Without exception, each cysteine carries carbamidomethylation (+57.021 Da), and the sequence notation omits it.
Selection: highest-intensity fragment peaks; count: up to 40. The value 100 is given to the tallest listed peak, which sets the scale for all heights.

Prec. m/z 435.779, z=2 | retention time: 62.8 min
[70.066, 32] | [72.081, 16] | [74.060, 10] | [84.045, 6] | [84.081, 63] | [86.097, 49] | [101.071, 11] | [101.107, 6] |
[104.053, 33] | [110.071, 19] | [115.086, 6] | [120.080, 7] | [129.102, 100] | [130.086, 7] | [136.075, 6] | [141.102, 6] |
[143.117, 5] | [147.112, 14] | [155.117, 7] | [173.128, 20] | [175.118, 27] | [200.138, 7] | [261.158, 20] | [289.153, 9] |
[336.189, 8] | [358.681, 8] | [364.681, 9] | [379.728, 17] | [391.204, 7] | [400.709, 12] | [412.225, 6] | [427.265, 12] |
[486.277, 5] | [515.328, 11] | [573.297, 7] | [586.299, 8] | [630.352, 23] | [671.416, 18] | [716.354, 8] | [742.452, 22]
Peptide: KAGVVQLR [98%]
Molecular formula: C38H71N13O10; Cleavages seen: 4 of 7; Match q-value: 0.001
Explained peaks:
[70.066, 32] "unassigned" | [72.081, 16] "imm(V)" | [74.060, 10] "unassigned" | [84.045, 6] "imm(Q-NH3)" | [84.081, 63] "imm(K-NH3)" | [86.097, 49] "imm(L/I)" | [101.071, 11] "imm(Q)" | [101.107, 6] "a1" |
[104.053, 33] "unassigned" | [110.071, 19] "unassigned" | [115.086, 6] "unassigned" | [120.080, 7] "unassigned" | [129.102, 100] "unassigned" | [130.086, 7] "unassigned" | [136.075, 6] "unassigned" | [141.102, 6] "unassigned" |
[143.117, 5] "unassigned" | [147.112, 14] "unassigned" | [155.117, 7] "unassigned" | [173.128, 20] "unassigned" | [175.118, 27] "y1" | [200.138, 7] "b2" | [261.158, 20] "unassigned" | [289.153, 9] "unassigned" |
[336.189, 8] "unassigned" | [358.681, 8] "unassigned" | [364.681, 9] "unassigned" | [379.728, 17] "unassigned" | [391.204, 7] "unassigned" | [400.709, 12] "unassigned" | [412.225, 6] "unassigned" | [427.265, 12] "precursor-NH3(2+)" |
[486.277, 5] "unassigned" | [515.328, 11] "y4" | [573.297, 7] "unassigned" | [586.299, 8] "unassigned" | [630.352, 23] "unassigned" | [671.416, 18] "y6" | [716.354, 8] "unassigned" | [742.452, 22] "y7"

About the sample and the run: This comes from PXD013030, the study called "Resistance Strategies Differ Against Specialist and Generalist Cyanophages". Sample details: organism: Synechococcus; treatment: cyanophage infection. Proteolysis: trypsin. Mass spectrometer Q Exactive, fragmentation HCD.